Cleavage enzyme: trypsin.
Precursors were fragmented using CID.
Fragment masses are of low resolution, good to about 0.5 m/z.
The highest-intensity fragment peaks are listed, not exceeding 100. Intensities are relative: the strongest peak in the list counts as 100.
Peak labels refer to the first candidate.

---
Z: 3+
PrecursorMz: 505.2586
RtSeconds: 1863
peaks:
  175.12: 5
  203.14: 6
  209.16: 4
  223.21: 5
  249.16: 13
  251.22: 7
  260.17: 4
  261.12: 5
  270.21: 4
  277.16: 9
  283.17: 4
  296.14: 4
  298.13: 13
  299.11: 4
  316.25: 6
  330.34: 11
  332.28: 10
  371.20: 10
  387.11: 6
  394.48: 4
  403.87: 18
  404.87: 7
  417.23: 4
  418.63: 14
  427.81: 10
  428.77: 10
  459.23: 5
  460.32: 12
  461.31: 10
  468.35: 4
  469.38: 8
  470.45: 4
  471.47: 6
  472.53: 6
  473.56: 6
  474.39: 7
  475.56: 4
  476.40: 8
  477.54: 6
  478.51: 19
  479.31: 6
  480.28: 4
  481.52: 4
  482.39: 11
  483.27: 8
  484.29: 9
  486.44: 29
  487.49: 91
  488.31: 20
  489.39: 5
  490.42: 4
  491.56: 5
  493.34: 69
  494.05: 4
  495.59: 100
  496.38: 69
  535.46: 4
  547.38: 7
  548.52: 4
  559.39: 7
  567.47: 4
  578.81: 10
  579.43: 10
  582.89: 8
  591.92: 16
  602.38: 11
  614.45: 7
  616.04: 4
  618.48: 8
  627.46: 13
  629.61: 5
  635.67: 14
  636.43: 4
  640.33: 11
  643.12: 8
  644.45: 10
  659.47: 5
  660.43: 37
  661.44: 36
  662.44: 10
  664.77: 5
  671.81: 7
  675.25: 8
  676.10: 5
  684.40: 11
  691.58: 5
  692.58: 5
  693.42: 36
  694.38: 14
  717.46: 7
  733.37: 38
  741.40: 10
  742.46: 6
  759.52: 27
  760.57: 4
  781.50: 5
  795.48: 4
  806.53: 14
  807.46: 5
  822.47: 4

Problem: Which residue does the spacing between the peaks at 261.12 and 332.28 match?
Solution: The match is alanine (A): gap 71.16, residue mass 71.04.

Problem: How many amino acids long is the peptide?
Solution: 15 amino acid residues.

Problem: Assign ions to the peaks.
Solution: {"209.16": "b2", "261.12": "y2", "332.28": "y3", "371.20": "b8 2+", "427.81": "b9 2+", "478.51": "b10 2+", "495.59": "y9 2+", "559.39": "y5", "591.92": "b12 2+", "627.46": "b13 2+", "640.33": "b7", "660.43": "y6", "684.40": "b14 2+", "741.40": "b8", "742.46": "b8 M+1"}

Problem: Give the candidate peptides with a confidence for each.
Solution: AHGASTDTLTNIANK, very strong, 99%